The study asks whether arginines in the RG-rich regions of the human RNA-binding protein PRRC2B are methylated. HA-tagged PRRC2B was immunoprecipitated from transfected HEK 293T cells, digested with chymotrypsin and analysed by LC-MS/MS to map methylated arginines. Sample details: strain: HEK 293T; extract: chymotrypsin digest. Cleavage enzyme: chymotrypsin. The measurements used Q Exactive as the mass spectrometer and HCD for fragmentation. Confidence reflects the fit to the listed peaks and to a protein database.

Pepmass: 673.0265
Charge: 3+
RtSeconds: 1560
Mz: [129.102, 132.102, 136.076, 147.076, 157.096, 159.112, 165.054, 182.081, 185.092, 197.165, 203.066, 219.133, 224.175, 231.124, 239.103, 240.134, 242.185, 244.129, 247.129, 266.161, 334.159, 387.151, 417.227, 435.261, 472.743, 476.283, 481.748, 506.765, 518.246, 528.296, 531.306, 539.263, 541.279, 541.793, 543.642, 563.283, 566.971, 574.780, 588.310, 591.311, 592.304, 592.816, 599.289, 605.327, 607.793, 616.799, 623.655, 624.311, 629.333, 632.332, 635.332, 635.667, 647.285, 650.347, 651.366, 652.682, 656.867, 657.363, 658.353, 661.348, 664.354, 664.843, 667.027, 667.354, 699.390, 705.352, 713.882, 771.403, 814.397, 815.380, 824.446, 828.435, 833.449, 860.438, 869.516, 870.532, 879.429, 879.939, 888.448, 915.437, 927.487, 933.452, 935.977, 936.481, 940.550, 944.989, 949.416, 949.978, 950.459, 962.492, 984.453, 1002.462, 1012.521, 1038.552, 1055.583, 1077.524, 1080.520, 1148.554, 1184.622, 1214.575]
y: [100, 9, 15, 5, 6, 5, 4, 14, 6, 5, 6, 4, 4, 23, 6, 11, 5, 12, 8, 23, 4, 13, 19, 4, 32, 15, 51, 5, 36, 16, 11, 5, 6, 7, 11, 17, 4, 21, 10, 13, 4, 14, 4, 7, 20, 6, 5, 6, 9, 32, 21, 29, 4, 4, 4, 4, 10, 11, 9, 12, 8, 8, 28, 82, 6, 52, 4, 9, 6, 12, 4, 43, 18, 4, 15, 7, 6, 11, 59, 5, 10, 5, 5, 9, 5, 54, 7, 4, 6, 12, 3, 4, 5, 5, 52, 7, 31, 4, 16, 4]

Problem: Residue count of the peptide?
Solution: Number of residues: 18.

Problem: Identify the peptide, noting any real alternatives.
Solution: KLGARITEADEKNDRTSL, probability 99%

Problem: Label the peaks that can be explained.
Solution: 132.102 (y1) | 219.133 (y2) | 224.175 (b2-H2O) | 242.185 (b2) | 417.227 (y7++) | 435.261 (b8++) | 472.743 (y8-H2O++) | 476.283 (y4) | 481.748 (y8++) | 528.296 (b10++) | 539.263 (y9++) | 574.780 (y10++) | 591.311 (y5) | 592.816 (b11++) | 656.867 (b12++) | 657.363 (b12++ 13C) | 667.027 (prec-H2O+++) | 667.354 (prec-NH3+++) | 705.352 (y6) | 713.882 (b13++) | 771.403 (b14++) | 833.449 (y7) | 869.516 (b8) | 879.939 (y16-NH3++) | 888.448 (y16++) | 935.977 (y17-H2O++) | 936.481 (y17-NH3++) | 940.550 (b9) | 944.989 (y17++) | 962.492 (y8) | 1038.552 (b10-NH3) | 1055.583 (b10) | 1077.524 (y9) | 1148.554 (y10) | 1184.622 (b11)

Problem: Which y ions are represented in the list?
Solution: y1, y2, y4, y5, y6, y7, y8, y9, y10, y16 and y17.